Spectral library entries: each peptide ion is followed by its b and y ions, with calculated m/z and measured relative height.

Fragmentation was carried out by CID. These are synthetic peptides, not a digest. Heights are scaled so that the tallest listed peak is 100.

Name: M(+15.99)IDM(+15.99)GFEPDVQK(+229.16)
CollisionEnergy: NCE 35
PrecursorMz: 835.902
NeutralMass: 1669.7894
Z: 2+
mz_array: [261.127, 376.276, 504.334, 523.189, 574.811, 603.403, 648.329, 705.842, 718.430, 727.279, 762.384, 815.482, 856.322, 944.525, 1068.401, 1091.593, 1148.615, 1167.470, 1295.650, 1410.677, 1523.761]
intensity_array: [3, 26, 16, 4, 9, 16, 2, 16, 5, 9, 8, 100, 28, 23, 2, 6, 11, 10, 8, 1, 4]
ion: ["b2", "y1", "y2", "b4", "y8++", "y3", "y9++", "y10++", "y4", "b6", "y11++", "y5", "b7", "y6", "b9", "y7", "y8", "b10", "y9", "y10", "y11"]

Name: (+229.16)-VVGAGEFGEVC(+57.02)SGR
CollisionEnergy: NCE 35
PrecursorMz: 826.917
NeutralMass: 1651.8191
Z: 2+
mz_array: [319.172, 329.239, 428.307, 479.203, 485.328, 556.366, 578.271, 613.267, 613.387, 662.801, 707.314, 742.430, 764.336, 889.498, 911.404, 946.520, 1040.447, 1075.562, 1097.468, 1168.505, 1174.631, 1225.527, 1324.595, 1334.661, 1421.693, 1478.715]
intensity_array: [3, 53, 39, 10, 26, 25, 47, 1, 13, 3, 4, 57, 21, 18, 51, 8, 9, 48, 45, 19, 23, 89, 100, 8, 2, 8]
ion: ["y3", "b1", "b2", "y4", "b3", "b4", "y5", "y12++", "b5", "y13++", "y6", "b6", "y7", "b7", "y8", "b8", "y9", "b9", "y10", "y11", "b10", "y12", "y13", "b11", "b12", "b13"]

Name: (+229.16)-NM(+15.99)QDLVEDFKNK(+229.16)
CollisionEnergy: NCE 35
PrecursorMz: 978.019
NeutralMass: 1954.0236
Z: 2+
mz_array: [376.276, 847.418, 880.509, 946.487]
intensity_array: [2, 1, 4, 100]
ion: ["y1", "b5", "y5", "b6"]